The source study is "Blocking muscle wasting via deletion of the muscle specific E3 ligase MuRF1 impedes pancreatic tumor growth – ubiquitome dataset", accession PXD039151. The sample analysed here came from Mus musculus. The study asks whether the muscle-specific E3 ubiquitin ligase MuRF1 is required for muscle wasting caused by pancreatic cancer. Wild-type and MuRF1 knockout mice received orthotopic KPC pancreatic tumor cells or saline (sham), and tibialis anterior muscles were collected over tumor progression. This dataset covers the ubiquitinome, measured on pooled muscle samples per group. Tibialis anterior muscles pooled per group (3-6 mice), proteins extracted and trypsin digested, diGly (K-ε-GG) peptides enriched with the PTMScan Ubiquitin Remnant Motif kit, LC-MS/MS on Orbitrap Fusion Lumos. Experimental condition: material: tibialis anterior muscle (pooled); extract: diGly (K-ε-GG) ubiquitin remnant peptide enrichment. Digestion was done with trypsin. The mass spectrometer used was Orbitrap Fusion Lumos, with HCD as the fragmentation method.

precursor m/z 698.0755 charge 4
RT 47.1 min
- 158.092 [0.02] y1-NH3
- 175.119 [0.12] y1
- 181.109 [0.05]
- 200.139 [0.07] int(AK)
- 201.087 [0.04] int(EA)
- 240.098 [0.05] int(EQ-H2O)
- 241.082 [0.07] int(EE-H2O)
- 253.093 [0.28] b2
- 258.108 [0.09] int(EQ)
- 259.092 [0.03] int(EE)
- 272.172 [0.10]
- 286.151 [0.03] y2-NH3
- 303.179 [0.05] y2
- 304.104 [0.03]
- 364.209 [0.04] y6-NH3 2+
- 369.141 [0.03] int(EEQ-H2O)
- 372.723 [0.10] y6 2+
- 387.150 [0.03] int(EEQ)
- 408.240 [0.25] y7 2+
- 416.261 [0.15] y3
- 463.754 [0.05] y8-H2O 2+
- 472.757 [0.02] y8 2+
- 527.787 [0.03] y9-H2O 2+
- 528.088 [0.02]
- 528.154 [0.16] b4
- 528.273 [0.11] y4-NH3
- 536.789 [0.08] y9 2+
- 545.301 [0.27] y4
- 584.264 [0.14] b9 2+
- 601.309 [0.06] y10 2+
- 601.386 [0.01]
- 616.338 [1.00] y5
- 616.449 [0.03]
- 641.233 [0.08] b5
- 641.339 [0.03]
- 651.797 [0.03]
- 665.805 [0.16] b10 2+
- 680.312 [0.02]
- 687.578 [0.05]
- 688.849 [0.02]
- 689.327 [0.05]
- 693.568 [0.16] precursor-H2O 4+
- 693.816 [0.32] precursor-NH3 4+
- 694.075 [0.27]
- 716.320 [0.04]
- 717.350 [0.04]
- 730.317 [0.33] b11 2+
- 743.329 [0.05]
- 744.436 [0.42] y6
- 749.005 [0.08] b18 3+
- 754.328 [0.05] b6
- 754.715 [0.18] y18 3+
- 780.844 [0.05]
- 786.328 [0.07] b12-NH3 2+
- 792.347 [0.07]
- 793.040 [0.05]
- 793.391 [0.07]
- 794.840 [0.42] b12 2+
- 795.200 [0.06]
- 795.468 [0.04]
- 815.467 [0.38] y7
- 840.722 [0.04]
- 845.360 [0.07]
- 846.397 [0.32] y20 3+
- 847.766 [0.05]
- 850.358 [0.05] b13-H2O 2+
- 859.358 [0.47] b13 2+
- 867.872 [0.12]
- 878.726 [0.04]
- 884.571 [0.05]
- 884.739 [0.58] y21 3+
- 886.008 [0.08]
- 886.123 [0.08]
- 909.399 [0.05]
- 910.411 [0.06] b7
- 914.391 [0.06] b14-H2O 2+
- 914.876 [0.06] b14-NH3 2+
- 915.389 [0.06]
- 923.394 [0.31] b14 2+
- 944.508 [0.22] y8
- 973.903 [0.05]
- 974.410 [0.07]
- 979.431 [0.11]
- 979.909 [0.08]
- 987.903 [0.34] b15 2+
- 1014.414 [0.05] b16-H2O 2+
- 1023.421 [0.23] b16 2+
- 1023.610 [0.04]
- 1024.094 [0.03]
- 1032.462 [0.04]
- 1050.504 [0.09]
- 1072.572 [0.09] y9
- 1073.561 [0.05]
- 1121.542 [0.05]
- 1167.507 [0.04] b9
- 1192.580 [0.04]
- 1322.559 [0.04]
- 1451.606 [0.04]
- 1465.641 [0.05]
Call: HDC[Carbamidomethyl]DLLREQYEEEQEAKAELQR - secure, 99%
Mods: carbamidomethylation on C3
Molecular formula: C115H181N35O44S
Bond coverage: 19 of 21
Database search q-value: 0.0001
Precursor neutral mass: 2788.273 Da
Order not shown by the fragments: C3-D4, E8-Q9